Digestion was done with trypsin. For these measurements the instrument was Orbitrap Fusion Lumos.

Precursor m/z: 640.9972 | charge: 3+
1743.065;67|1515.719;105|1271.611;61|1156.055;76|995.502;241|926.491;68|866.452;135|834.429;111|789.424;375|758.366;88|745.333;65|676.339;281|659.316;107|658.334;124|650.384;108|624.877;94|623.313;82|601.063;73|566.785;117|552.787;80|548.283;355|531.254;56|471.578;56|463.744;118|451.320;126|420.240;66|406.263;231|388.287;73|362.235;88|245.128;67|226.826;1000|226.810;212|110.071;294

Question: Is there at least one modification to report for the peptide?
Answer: Yes, as follows: a TMTpro tag on the N-terminus.

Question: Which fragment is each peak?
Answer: y_4+ = 548.283; y_5+ = 676.339; y_6+ = 789.424; y_7+ = 926.491; y_7++ = 463.744; y_10+ = 1271.611; y_12+ = 1515.719; y_12++ = 758.366; b_1+ = 406.263; b_3+ = 650.384; b_5+ = 866.452; b_6+ = 995.502; b_7++ = 566.785; y_4-NH3+ = 531.254; y_5-H2O+ = 658.334; y_5-NH3+ = 659.316; internal PF = 245.128; imm(H) = 110.071

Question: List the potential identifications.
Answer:
1. (+304.21)-TPFTDEHLQPFER | confident

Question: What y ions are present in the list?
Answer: y4, y5, y6, y7, y10 and y12.

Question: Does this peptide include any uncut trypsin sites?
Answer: None present.

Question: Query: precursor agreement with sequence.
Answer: The expected m/z is 640.9973, making the error -0.2 ppm.

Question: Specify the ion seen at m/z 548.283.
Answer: The ion y_4+ gives the peak at m/z 548.283; it corresponds to the last 4 residues (PFER), charge 1+.